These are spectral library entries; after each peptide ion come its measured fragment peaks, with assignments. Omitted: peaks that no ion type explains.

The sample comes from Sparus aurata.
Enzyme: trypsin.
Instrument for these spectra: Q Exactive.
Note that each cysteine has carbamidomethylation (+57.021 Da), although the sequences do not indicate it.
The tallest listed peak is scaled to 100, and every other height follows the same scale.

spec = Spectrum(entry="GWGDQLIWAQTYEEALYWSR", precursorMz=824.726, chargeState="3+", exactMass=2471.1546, peakList=[
    (175.118, 40, "y1"),
    (200.102, 12, "internal-AQ"),
    (216.112, 20, "a2"),
    (237.122, 19, "internal-TY-CO"),
    (244.106, 27, "b2"),
    (262.149, 30, "y2"),
    (265.116, 14, "internal-TY"),
    (293.111, 14, "internal-YE"),
    (301.112, 14, "internal-GDQ"),
    (448.227, 56, "y3"),
    (611.289, 100, "y4"),
    (657.293, 20, "b6"),
    (724.372, 55, "y5"),
    (770.376, 26, "b7"),
    (795.408, 64, "y6"),
    (924.450, 65, "y7"),
    (956.456, 14, "b8"),
    (1035.479, 11, "y8-H2O"),
    (1053.492, 78, "y8"),
    (1216.554, 44, "y9"),
    (1317.602, 44, "y10")
])
Posterior probability: 99%

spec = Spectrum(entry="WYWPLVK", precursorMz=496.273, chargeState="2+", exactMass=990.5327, peakList=[
    (70.065, 41, "imm. P"),
    (72.081, 46, "imm. V"),
    (84.081, 18, "imm. K-NH3"),
    (86.097, 100, "imm. L/I"),
    (129.102, 18, "y1-H2O"),
    (130.086, 12, "y1-NH3"),
    (136.075, 17, "imm. Y"),
    (147.112, 23, "y1"),
    (159.091, 49, "imm. W"),
    (183.148, 8, "internal-PL-CO"),
    (211.143, 16, "internal-PL"),
    (246.180, 13, "y2"),
    (310.211, 10, "internal-PLV"),
    (322.153, 19, "a2"),
    (350.147, 5, "b2"),
    (397.221, 5, "internal-WPL"),
    (456.315, 33, "y4"),
    (642.393, 11, "y5"),
    (805.456, 5, "y6")
])
Posterior probability: 99%